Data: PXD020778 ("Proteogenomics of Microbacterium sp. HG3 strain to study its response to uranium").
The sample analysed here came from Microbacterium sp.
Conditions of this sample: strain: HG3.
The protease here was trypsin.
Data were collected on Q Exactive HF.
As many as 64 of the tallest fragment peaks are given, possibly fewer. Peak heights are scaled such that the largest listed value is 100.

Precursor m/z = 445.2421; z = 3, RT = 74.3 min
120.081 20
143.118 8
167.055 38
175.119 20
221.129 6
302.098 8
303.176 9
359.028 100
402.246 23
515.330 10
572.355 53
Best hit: TFDEGVIGLVQR, probability 90%
PTMs: none | Chemical formula: C59H96N16O19 | Monoisotopic mass: 1332.7038 Da | Mass error: +0.5 ppm | Protein match: DtxR family transcriptional regulator (F6W70_04060, A0A4Y4B1N6) | Measured neutral mass: 1332.704 Da
Peak assignments: 120.081 = Imm-F | 175.119 = y1 | 221.129 = a2 | 302.098 = internal DEG | 303.176 = y2 | 402.246 = y3 | 515.330 = y4 | 572.355 = y5